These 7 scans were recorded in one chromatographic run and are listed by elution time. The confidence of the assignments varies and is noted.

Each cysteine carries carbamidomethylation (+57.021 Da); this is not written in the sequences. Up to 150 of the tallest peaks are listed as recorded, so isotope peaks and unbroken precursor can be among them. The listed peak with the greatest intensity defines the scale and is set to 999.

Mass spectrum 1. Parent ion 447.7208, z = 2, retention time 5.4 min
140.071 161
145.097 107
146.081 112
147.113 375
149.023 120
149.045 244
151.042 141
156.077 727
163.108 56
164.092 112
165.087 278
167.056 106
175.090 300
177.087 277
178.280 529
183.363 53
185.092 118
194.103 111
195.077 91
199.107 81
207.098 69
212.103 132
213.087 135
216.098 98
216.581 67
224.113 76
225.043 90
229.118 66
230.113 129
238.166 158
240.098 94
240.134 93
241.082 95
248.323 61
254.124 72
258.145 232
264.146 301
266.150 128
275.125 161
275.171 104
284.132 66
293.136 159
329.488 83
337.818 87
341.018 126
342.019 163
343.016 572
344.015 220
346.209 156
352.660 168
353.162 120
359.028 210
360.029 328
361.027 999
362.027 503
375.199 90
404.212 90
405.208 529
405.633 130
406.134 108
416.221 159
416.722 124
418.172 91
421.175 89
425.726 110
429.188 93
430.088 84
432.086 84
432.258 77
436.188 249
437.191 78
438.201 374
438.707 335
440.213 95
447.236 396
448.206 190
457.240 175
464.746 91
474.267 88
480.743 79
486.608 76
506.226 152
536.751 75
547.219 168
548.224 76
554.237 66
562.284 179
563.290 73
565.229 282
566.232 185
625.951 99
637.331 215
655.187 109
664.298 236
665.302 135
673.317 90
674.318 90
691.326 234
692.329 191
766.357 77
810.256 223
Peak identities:
- y1, 147.113
- y2, 275.171
- y3, 346.209
- y4, 474.267
- y5, 637.331
- b3, 421.175
- y2-NH3, 258.145
- y4-NH3, 457.240
- b2-H2O, 240.098
- b2-NH3, 241.082
- a2, 230.113
Peptide candidates: {"QEYQAQK": "strong"}
Protein match: Small ribosomal subunit protein mS27 (MRPS27, Q92552)
Position in protein: 402-408
Observed mass: 893.427 Da

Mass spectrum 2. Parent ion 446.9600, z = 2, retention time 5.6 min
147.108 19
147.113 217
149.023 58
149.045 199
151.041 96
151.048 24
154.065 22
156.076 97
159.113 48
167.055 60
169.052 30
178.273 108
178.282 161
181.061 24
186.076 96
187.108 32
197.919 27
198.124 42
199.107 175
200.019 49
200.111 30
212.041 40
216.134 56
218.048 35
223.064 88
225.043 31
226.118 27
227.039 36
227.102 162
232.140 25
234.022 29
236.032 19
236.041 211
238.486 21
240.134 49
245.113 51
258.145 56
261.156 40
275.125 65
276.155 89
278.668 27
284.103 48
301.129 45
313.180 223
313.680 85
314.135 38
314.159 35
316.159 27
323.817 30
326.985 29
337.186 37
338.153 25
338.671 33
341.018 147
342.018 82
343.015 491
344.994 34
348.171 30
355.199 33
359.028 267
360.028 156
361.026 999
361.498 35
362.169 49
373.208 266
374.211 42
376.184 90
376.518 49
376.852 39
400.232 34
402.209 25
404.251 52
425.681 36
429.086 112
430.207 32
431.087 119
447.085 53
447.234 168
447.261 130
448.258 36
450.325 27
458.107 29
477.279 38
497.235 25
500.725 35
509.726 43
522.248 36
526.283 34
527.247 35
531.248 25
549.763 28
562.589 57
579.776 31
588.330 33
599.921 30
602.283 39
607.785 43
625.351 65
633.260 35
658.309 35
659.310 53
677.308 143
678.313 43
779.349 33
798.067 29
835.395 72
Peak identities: none
Peptide candidates: unassigned
Observed mass: 891.905 Da

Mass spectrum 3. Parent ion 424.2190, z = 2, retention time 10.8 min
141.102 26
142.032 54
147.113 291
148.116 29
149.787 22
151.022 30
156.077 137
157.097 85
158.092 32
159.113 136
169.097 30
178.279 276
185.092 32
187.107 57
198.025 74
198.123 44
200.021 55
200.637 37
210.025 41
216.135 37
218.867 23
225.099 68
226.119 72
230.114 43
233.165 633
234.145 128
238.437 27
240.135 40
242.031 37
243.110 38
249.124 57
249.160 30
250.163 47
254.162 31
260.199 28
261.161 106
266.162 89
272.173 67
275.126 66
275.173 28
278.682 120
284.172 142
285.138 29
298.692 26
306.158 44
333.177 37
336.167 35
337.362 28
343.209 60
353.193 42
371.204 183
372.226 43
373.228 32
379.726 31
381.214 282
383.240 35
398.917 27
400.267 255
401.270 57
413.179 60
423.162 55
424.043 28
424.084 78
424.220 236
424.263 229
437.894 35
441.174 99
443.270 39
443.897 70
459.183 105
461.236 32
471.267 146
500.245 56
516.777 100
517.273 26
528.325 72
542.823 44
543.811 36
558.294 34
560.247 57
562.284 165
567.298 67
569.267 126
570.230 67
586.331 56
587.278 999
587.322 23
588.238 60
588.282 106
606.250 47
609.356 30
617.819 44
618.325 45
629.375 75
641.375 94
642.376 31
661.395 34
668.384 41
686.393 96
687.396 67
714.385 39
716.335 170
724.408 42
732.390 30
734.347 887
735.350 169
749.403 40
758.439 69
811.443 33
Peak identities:
- y1, 147.113
- y2, 284.172
- y3, 371.204
- y4, 500.245
- y5, 587.278
- y6, 734.347
- b2, 261.161
- y2-H2O, 266.162
- y3-H2O, 353.193
- y5-H2O, 569.267
- y5-H2O++, 285.138
- y6-H2O, 716.335
- a2, 233.165
- precursor++, 424.220
- SH internal, 225.099
- SESH internal, 441.174
- y1 M+1, 148.116
- y5 M+1, 588.282
- y6 M+1, 735.350
Peptide candidates: {"IFSESHK": "strong"}
Observed mass: 846.423 Da
Probably co-isolated: SVRQIGTQPRK, charge 3, m/z 423.92; its peaks: b2 187.107, b3 343.209, y3 400.267, b4 471.267, y4 528.325, y5 629.375, b6 641.375, y6 686.393

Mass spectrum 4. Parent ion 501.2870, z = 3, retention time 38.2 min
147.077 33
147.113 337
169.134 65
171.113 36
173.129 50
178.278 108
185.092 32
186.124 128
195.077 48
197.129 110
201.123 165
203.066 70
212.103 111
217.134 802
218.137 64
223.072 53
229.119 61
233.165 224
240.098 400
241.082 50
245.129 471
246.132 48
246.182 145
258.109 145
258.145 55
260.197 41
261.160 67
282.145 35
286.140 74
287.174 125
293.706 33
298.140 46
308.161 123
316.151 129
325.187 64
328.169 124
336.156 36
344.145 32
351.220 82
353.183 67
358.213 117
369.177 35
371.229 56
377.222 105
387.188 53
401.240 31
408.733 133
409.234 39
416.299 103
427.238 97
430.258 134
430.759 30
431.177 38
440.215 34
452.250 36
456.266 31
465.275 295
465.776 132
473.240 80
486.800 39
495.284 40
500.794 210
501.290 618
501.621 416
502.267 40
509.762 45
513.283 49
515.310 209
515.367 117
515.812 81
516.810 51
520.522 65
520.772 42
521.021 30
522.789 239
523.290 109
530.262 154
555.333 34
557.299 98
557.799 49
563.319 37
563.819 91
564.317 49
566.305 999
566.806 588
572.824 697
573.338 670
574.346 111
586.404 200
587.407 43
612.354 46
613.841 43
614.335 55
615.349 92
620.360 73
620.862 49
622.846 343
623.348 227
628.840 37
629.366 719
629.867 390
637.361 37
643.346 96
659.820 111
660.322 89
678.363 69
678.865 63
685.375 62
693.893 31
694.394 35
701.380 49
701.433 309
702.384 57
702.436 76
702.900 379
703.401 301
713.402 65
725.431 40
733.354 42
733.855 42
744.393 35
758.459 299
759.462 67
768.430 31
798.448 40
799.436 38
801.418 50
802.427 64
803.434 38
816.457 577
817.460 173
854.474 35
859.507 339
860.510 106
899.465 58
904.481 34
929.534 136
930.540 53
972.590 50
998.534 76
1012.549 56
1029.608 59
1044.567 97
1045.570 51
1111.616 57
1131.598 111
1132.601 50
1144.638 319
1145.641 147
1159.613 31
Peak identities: none
Peptide candidates: unassigned
Observed mass: 1500.839 Da
Some peaks fit a peptide that may have been co-isolated: EQISDIDDAVRKL, charge 3, m/z 501.27; its peaks: b2 258.109, y2 260.197, y3 416.299, y4 515.367, y5 586.404, y6 701.433, y7 816.457, y9 1044.567, y10 1131.598

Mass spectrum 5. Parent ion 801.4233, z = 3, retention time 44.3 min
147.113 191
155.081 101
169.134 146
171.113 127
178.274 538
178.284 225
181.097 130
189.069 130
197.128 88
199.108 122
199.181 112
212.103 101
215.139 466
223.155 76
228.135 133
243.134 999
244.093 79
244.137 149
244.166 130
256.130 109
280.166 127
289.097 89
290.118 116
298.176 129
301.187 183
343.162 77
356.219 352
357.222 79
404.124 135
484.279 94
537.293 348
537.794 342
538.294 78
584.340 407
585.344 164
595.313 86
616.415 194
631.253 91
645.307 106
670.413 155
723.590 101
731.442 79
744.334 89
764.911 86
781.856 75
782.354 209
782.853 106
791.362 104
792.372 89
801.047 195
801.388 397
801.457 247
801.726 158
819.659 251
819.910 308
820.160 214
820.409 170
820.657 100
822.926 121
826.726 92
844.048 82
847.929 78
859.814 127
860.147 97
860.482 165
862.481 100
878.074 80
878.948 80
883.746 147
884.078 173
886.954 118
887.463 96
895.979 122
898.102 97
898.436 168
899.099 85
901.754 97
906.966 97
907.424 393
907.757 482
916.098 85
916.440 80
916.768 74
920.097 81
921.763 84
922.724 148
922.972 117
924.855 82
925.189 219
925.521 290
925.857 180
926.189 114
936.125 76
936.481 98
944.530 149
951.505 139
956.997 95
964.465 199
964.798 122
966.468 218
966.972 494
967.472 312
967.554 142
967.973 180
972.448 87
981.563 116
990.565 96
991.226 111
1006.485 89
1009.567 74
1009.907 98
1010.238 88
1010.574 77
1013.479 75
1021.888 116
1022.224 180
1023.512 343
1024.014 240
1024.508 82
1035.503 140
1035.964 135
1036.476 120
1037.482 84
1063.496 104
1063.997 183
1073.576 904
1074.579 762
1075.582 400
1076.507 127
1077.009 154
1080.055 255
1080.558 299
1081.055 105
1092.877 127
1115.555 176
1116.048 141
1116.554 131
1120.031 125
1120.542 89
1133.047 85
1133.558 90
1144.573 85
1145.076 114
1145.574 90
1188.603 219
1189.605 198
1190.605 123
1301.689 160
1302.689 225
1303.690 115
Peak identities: none
Peptide candidates: not identified
Observed mass: 2401.248 Da

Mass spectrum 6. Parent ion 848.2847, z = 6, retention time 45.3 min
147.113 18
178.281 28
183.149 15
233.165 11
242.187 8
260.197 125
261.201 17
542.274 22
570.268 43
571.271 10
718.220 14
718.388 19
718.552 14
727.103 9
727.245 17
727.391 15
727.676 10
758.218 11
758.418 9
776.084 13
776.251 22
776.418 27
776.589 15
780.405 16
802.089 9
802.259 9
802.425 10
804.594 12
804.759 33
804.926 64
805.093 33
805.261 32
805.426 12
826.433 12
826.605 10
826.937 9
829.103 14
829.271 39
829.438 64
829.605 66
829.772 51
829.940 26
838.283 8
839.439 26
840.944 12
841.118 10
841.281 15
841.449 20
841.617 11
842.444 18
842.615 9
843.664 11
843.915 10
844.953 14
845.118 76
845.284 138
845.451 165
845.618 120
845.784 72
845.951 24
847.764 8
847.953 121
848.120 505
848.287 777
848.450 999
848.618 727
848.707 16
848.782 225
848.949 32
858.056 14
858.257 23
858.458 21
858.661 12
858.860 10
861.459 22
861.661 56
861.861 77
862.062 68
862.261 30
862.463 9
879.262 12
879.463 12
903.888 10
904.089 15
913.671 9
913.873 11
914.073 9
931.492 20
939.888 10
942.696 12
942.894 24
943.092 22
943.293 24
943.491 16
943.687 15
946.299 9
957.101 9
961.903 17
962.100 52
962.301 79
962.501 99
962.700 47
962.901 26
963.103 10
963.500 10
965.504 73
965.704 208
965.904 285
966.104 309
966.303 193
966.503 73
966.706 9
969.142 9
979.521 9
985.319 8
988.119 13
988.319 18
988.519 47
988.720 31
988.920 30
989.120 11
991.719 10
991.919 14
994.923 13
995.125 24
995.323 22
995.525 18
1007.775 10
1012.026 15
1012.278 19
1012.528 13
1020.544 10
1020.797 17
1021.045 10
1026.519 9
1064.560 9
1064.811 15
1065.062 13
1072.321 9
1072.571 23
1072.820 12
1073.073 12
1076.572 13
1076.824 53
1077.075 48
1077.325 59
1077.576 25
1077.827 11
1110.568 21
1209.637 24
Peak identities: none
Peptide candidates: none found
Observed mass: 5083.665 Da

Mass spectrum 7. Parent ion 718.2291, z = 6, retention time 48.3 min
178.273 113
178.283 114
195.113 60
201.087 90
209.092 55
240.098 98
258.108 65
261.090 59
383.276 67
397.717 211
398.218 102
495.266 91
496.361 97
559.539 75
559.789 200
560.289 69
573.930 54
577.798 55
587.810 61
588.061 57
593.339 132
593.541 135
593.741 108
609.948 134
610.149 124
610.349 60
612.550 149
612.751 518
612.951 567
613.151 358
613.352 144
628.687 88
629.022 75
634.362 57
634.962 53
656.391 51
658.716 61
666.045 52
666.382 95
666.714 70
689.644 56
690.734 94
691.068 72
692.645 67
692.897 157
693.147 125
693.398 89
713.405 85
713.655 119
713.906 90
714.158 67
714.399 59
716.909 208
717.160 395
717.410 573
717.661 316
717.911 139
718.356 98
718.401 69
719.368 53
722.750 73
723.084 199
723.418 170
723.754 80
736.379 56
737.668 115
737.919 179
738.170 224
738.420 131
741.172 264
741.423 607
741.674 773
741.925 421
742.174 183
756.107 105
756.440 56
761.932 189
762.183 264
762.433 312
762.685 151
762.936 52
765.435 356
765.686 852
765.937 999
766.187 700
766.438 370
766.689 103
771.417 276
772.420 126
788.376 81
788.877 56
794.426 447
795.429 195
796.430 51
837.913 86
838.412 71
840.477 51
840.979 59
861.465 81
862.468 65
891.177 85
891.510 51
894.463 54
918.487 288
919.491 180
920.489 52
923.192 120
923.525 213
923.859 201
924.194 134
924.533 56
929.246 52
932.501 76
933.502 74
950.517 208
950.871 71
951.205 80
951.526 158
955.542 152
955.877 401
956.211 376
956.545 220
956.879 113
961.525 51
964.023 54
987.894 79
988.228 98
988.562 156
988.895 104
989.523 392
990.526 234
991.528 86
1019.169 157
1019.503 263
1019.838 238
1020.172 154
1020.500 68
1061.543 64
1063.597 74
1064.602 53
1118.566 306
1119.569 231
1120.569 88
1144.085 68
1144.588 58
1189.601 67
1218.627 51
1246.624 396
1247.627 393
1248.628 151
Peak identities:
- y6, 794.426
- y6++, 397.717
- y8, 950.517
- y9, 1063.597
- y25+++, 923.192
- y26+++, 955.542
- y27+++, 987.894
- b3, 383.276
- b4, 496.361
- b5, 656.391
- b6, 771.417
- b7, 918.487
- b8, 989.523
- b8++, 495.266
- b9, 1118.566
- b9++, 559.789
- b10, 1246.624
- y8-H2O, 932.501
- a8, 961.525
- a10, 1218.627
- y6++ M+1, 398.218
- b9++ M+1, 560.289
- b6 M+1, 772.420
- y6 M+1, 795.429
- y6 M+2, 796.430
- b7 M+1, 919.491
- b7 M+2, 920.489
- y25+++ M+1, 923.525
- y25+++ M+2, 923.859
- y25+++ M+3, 924.194
- y8-H2O M+1, 933.502
- y8 M+1, 951.526
- y26+++ M+1, 955.877
- y26+++ M+2, 956.211
- y26+++ M+3, 956.545
- y27+++ M+1, 988.228
- y27+++ M+2, 988.562
- y27+++ M+3, 988.895
- b8 M+1, 990.526
- b8 M+2, 991.528
- y9 M+1, 1064.602
- b9 M+1, 1119.569
- b9 M+2, 1120.569
- b10 M+1, 1247.627
- b10 M+2, 1248.628
Peptide candidates: {"RLLLCDFAEQPPPPPLWIR(me)PPGVAHAGQLLGVPEQHRK": "strong"}
Protein match: Uncharacterized protein C9orf40 (C9orf40, Q8IXQ3)
Position in protein: 18-55
Observed mass: 4303.331 Da

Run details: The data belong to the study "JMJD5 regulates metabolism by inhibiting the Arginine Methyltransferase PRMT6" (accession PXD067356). The study's record names Homo sapiens and Mus musculus. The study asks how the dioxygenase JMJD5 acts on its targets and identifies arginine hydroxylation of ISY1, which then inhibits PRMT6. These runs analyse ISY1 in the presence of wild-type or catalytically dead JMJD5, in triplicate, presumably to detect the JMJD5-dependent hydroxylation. Sample details: genotype: JMJD5 wild type. The digest was prepared with trypsin. Acquisition details: instrument Orbitrap Fusion Lumos, fragmentation HCD.